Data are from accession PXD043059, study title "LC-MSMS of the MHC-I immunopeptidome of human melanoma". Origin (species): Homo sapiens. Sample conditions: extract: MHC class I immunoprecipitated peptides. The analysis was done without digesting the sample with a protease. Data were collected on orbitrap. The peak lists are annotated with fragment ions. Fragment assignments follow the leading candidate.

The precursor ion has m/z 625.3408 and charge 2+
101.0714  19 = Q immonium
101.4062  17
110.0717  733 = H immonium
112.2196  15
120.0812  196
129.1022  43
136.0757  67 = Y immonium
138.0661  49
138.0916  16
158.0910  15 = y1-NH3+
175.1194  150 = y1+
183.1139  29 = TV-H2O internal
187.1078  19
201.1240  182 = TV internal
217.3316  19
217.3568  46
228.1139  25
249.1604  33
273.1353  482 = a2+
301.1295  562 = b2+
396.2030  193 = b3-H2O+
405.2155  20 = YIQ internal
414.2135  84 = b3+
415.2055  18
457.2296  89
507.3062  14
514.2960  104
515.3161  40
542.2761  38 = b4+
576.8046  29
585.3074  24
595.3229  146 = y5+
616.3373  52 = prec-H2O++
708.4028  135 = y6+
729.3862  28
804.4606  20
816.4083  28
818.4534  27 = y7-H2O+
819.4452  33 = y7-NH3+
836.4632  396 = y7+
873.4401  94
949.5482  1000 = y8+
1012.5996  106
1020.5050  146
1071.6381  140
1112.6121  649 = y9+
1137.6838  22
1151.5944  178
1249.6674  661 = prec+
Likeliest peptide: HYIQLGTVYR
Posterior probability: 99%
Modified residues: none
Elemental formula: C58H88N16O15
Error: +4.4 ppm
Share of listed intensity explained: 78%
Precursor neutral mass: 1248.667 Da
Residues whose order the peaks leave open: G6-Y9